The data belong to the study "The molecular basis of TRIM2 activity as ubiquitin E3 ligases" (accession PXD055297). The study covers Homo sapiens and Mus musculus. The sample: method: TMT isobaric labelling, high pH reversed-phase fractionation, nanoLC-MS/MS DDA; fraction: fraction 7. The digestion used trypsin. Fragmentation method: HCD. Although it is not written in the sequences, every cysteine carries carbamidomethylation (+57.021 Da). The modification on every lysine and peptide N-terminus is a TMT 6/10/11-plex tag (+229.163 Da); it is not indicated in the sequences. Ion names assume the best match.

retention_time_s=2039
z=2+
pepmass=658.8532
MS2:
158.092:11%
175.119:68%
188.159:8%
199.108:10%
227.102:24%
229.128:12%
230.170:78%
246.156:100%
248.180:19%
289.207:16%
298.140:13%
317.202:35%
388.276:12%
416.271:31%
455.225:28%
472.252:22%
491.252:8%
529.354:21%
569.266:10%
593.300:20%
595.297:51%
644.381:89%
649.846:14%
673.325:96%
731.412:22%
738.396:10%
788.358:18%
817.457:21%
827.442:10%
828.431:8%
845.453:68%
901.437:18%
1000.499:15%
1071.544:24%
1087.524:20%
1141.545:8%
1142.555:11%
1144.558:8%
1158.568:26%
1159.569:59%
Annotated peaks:
175.119 → y1
246.156 → y2
472.252 → y4
673.325 → y6
788.358 → y7
901.437 → y8
1000.499 → y9
317.202 → b1
416.271 → b2
529.354 → b3
644.381 → b4
731.412 → b5
845.453 → b6
1071.544 → b8
158.092 → y1-NH3
229.128 → y2-NH3
455.225 → y4-NH3
569.266 → y5-NH3
827.442 → b6-H2O
828.431 → b6-NH3
289.207 → a1
388.276 → a2
817.457 → a6
649.846 → precursor-H2O^2
199.108 → internal PE-CO
227.102 → internal PE
298.140 → internal PEA
230.170 → cleaved tag
Possible identities:
1. SVLDSNPEAR (0.99)
Modifications: only the fixed ones
Intensity explained: 78%
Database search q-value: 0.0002
Source protein: MTOR-associated protein MEAK7 (Meak7, Q8K0P3)
Residues: 423-432
Protein's organism: Mus musculus
Residues whose order the peaks leave open: P7-E8